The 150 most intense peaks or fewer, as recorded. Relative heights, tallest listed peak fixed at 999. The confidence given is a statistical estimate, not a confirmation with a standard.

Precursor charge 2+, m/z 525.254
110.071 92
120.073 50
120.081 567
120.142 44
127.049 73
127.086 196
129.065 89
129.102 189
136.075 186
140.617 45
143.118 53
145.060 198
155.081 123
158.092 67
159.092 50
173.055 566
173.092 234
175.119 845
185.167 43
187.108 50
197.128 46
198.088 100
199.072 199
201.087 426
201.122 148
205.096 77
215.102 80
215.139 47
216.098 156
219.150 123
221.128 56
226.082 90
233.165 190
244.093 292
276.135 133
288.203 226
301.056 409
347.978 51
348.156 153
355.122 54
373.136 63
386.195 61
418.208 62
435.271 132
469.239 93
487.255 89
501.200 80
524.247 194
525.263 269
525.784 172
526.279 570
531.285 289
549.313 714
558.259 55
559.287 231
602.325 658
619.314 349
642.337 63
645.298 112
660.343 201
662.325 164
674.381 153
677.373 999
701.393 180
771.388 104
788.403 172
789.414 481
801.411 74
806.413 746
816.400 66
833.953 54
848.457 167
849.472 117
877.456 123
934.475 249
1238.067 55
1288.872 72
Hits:
* N(+0.98)GAEQNFLR (99%)
Formula: C44H68N14O16; Theoretical neutral mass: 1048.4938 Da; Share of listed intensity explained: 48%; Cleavages seen: 8 of 8; Residues the ladder does not order: none
Peak assignments: F immonium at 120.081, int GA at 129.065, a2 at 145.060, y1-17 at 158.092, b2 at 173.055, int AE-28 at 173.092, y1 at 175.119, int AE at 201.087, a3 at 216.098, b3-18 at 226.082, b3 at 244.093, y2 at 288.203, b4-18 at 355.122, b4 at 373.136, y3 at 435.271, b5 at 501.200, y4 at 549.313, y5-17 at 660.343, y5 at 677.373, y6-18 at 788.403, y6 at 806.413, y7 at 877.456, y8 at 934.475

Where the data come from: Biological source: Pseudomonas aeruginosa BWHPSA046. Recorded for this sample: strain: PAO1; material: total cell lysate; extract: streptavidin enrichment of desthiobiotin-clicked proteins. enzyme=trypsin. The instrument was Q Exactive Plus. Multiply charged fragments may be listed at their singly charged m/z, since the data were charge-deconvoluted.